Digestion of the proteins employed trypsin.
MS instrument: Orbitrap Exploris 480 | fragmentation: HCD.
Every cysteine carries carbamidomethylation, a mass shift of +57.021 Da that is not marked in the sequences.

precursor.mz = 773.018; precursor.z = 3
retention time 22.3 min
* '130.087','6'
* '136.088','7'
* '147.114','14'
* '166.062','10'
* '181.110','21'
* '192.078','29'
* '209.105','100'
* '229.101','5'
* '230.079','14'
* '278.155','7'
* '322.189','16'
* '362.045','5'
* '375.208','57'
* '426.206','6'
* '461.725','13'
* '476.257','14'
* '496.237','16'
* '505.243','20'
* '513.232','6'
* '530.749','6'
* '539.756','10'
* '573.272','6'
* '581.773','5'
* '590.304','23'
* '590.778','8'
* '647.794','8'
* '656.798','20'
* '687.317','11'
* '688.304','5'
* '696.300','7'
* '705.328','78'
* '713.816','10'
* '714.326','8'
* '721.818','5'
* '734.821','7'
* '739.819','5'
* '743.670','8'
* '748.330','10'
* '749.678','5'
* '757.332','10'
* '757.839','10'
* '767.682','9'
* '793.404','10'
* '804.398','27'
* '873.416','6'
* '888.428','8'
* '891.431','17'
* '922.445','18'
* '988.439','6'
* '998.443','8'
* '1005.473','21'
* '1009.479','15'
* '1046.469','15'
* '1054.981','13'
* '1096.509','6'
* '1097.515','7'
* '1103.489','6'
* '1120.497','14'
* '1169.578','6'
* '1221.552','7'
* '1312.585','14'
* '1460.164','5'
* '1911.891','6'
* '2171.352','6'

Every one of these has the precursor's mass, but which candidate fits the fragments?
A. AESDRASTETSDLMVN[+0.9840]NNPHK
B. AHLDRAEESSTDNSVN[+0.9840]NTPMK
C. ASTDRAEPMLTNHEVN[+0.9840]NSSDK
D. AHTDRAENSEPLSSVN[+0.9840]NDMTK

Answer: B
Matching b and y ions: 1 for A, 25 for B, 1 for C and 4 for D.

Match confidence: 95%
Other candidates: AHLDRAEESSTDNSVNN[+0.9840]TPMK (5%)
Fragment matches (first sequence): 147.11 = y1, 278.16 = y2, 375.21 = y3, 476.26 = y4, 590.30 = y5, 705.33 = y6, 804.40 = y7, 891.43 = y8, 1005.47 = y9, 1120.50 = y10, 1221.55 = y11, 998.44 = y18²⁺, 1054.98 = y19²⁺, 209.11 = b2, 322.19 = b3, 793.40 = b7, 922.45 = b8, 461.73 = b8²⁺, 1009.48 = b9, 505.24 = b9²⁺, 1096.51 = b10, 1312.59 = b12, 656.80 = b12²⁺, 713.82 = b13²⁺, 757.33 = b14²⁺, 130.09 = y1-NH3, 573.27 = y5-NH3, 687.32 = y6-H2O, 688.30 = y6-NH3, 873.42 = y8-H2O, 988.44 = y9-NH3, 1046.47 = y19-NH3²⁺, 496.24 = b9-H2O²⁺, 539.76 = b10-H2O²⁺, 647.79 = b12-H2O²⁺, 748.33 = b14-H2O²⁺, 181.11 = a2, 229.10 = PM internal, 230.08 = DN internal, 757.84 = b14²⁺ iso1, 1097.52 = b10 iso1